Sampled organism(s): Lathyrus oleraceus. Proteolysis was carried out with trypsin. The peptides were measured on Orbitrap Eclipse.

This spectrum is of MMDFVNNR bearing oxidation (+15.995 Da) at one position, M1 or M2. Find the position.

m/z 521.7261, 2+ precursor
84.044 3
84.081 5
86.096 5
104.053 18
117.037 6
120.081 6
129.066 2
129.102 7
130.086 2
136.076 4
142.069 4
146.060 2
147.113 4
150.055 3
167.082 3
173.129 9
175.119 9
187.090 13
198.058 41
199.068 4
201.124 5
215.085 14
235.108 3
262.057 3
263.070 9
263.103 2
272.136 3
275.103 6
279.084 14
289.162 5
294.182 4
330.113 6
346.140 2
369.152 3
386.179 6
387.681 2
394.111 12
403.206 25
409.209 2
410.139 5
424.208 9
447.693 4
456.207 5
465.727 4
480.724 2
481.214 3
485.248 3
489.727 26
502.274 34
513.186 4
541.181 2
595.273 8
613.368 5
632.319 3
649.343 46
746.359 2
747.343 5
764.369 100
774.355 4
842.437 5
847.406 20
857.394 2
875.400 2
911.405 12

The signal assigned to y7^2 at 456.207 and y7 at 911.405 is compatible with M2 and not with M1. The position is M2, as in MM(+15.99)DFVNNR.

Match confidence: 0.99
Explained peaks: 104.05 [imm. M], 120.08 [imm. F], 175.12 [y1], 215.09 [b2-CH4SO], 235.11 [internal-DF-CO], 263.07 [internal-M(+15.99)D], 263.10 [internal-DF], 272.14 [y2-NH3], 279.08 [b2], 289.16 [y2], 330.11 [b3-CH4SO], 386.18 [y3-NH3], 394.11 [b3], 403.21 [y3], 410.14 [internal-M(+15.99)DF], 424.21 [y7-CH4SO^2], 447.69 [y7-NH3^2], 456.21 [y7^2], 485.25 [y4-NH3], 489.73 [parent-CH4SO^2], 502.27 [y4], 513.19 [a4], 541.18 [b4], 632.32 [y5-NH3], 649.34 [y5], 746.36 [y6-H2O], 747.34 [y6-NH3], 764.37 [y6], 847.41 [y7-CH4SO], 911.41 [y7]